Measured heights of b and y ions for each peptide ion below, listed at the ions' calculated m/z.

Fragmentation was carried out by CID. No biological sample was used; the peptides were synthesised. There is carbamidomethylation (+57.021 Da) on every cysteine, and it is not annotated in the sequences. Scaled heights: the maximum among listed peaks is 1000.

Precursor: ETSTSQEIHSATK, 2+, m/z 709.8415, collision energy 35
248.160; 90 (y2)
319.198; 110 (y3)
328.690; 20 (y6++)
393.211; 20 (y7++)
406.230; 820 (y4)
419.177; 40 (b4)
457.241; 60 (y8++)
500.757; 130 (y9++)
506.209; 180 (b5)
507.230; 130 (b9++)
543.289; 860 (y5)
550.746; 70 (b10++)
551.280; 290 (y10++)
586.265; 290 (b11++)
594.796; 1000 (y11++)
634.268; 120 (b6)
636.789; 160 (b12++)
645.320; 690 (y12++)
656.373; 670 (y6)
763.310; 100 (b7)
785.415; 410 (y7)
876.395; 100 (b8)
913.474; 490 (y8)
1000.506; 470 (y9)
1013.453; 560 (b9)
1100.485; 130 (b10)
1101.553; 290 (y10)
1171.523; 160 (b11)
1188.585; 350 (y11)
1272.570; 220 (b12)
1289.633; 60 (y12)

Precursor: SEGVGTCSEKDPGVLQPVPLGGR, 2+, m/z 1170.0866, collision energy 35
499.299; 140 (y5)
691.272; 10 (b7)
695.420; 210 (y7)
778.304; 20 (b8)
823.478; 70 (y8)
824.954; 40 (y16++)
871.407; 10 (b17++)
904.970; 10 (y17++)
907.346; 20 (b9)
936.562; 150 (y9)
955.494; 20 (y18++)
984.004; 70 (y19++)
1033.539; 20 (y20++)
1035.441; 70 (b10)
1054.520; 10 (b21++)
1062.049; 160 (y21++)
1092.652; 30 (y11)
1126.571; 30 (y22++)
1150.468; 490 (b11)
1189.705; 1000 (y12)
1304.542; 130 (b13)
1403.611; 40 (b14)
1432.827; 50 (y14)
1516.695; 50 (b15)
1561.870; 10 (y15)
1644.753; 90 (b16)
1648.902; 30 (y16)
1840.875; 70 (b18)

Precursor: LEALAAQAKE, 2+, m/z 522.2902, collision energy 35
148.060; 20 (y1)
243.134; 400 (b2)
276.155; 110 (y2)
314.171; 290 (b3)
347.193; 110 (y3)
401.227; 30 (y8++)
427.255; 180 (b4)
448.764; 250 (b9++)
465.748; 10 (y9++)
475.251; 120 (y4)
498.292; 230 (b5)
546.288; 410 (y5)
569.329; 270 (b6)
617.325; 600 (y6)
697.388; 130 (b7)
730.409; 270 (y7)
768.425; 350 (b8)
801.446; 1000 (y8)
896.520; 490 (b9)
930.489; 50 (y9)

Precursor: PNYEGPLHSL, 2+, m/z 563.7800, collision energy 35
212.103; 440 (b2)
219.134; 110 (y2)
283.668; 20 (y5++)
356.193; 270 (y3)
375.166; 290 (b3)
454.717; 730 (b8++)
458.232; 50 (y8++)
469.277; 60 (y4)
498.233; 790 (b9++)
504.209; 540 (b4)
515.254; 50 (y9++)
623.351; 1000 (y6)
658.283; 20 (b6)
752.394; 340 (y7)
771.367; 220 (b7)
908.426; 180 (b8)
915.457; 690 (y8)
995.458; 30 (b9)
1029.500; 160 (y9)

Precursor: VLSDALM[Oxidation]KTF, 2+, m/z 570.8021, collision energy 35
166.086; 61 (y1)
213.160; 235 (b2)
267.134; 102 (y2)
300.192; 51 (b3)
328.178; 10 (y5++)
395.229; 143 (y3)
415.219; 71 (b4)
421.210; 10 (y7++)
437.739; 194 (b8++)
464.726; 275 (y8++)
486.256; 112 (b5)
488.263; 1000 (b9++)
521.268; 102 (y9++)
542.264; 306 (y4)
599.340; 92 (b6)
655.348; 163 (y5)
726.385; 122 (y6)
746.375; 153 (b7)
841.412; 102 (y7)
874.470; 255 (b8)
928.444; 765 (y8)
975.518; 643 (b9)
1041.529; 10 (y9)

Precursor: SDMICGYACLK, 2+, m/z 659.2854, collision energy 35
260.197; 30 (y2)
334.107; 210 (b3)
420.228; 160 (y3)
436.194; 20 (y7++)
447.191; 200 (b4)
491.265; 220 (y4)
492.736; 80 (y8++)
558.256; 190 (y9++)
607.221; 170 (b5)
615.769; 70 (y10++)
654.328; 40 (y5)
711.349; 410 (y6)
827.306; 150 (b7)
871.380; 1000 (y7)
898.343; 110 (b8)
984.464; 180 (y8)
1058.374; 40 (b9)
1115.505; 30 (y9)
1171.458; 90 (b10)

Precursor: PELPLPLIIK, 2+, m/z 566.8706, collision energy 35
227.103; 290 (b2)
260.197; 10 (y2)
340.187; 310 (b3)
397.281; 20 (y7++)
437.239; 20 (b4)
453.823; 80 (y8++)
486.365; 10 (y4)
518.344; 10 (y9++)
550.324; 90 (b5)
583.418; 40 (y5)
647.376; 20 (b6)
696.502; 30 (y6)
760.460; 10 (b7)
793.555; 1000 (y7)
873.544; 30 (b8)
906.639; 310 (y8)
986.628; 20 (b9)
1035.681; 30 (y9)

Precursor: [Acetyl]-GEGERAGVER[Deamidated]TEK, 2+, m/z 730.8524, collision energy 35
276.155; 60 (y2)
286.103; 10 (b3)
377.203; 1000 (y3)
399.691; 20 (b8++)
445.733; 20 (y8++)
464.212; 10 (b9++)
523.783; 150 (y9++)
534.288; 140 (y4)
542.755; 20 (b10++)
571.247; 140 (b5)
588.304; 20 (y10++)
593.278; 50 (b11++)
616.815; 330 (y11++)
642.284; 80 (b6)
657.800; 110 (b12++)
663.331; 80 (y5)
681.336; 50 (y12++)
699.306; 140 (b7)
762.399; 20 (y6)
798.374; 220 (b8)
819.421; 40 (y7)
890.458; 60 (y8)
927.417; 500 (b9)
1084.502; 110 (b10)
1185.549; 80 (b11)
1232.623; 10 (y11)
1314.592; 200 (b12)

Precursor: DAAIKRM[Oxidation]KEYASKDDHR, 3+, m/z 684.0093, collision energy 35
258.108; 20 (b3)
312.178; 370 (y2)
427.205; 30 (y3)
465.763; 20 (b8++)
496.233; 10 (y8++)
530.284; 30 (b9++)
542.232; 30 (y4)
560.755; 10 (y9++)
611.816; 40 (b10++)
624.802; 30 (y10++)
647.335; 80 (b11++)
670.327; 20 (y5)
754.898; 60 (b13++)
757.359; 40 (y6)
776.370; 20 (y12++)
812.412; 60 (b14++)
828.396; 50 (y7)
840.418; 20 (y13++)
869.925; 1000 (b15++)
930.519; 20 (b8)
938.455; 60 (b16++)
991.459; 30 (y8)
1059.562; 10 (b9)

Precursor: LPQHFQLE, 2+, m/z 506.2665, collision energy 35
148.060; 82 (y1)
211.144; 49 (b2)
238.634; 98 (b4++)
261.145; 492 (y2)
339.203; 33 (b3)
376.198; 541 (b6++)
389.203; 98 (y3)
401.198; 49 (y6++)
432.740; 918 (b7++)
449.725; 738 (y7++)
476.262; 246 (b4)
536.271; 98 (y4)
623.330; 164 (b5)
673.330; 49 (y5)
751.389; 1000 (b6)
801.389; 66 (y6)
864.473; 524 (b7)
898.442; 82 (y7)

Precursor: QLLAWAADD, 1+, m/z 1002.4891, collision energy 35
320.109; 13 (y3)
355.234; 40 (b3)
391.146; 27 (y4)
426.271; 107 (b4)
577.225; 400 (y5)
612.350; 453 (b5)
648.262; 333 (y6)
683.388; 760 (b6)
754.425; 813 (b7)
761.346; 120 (y7)
869.452; 1000 (b8)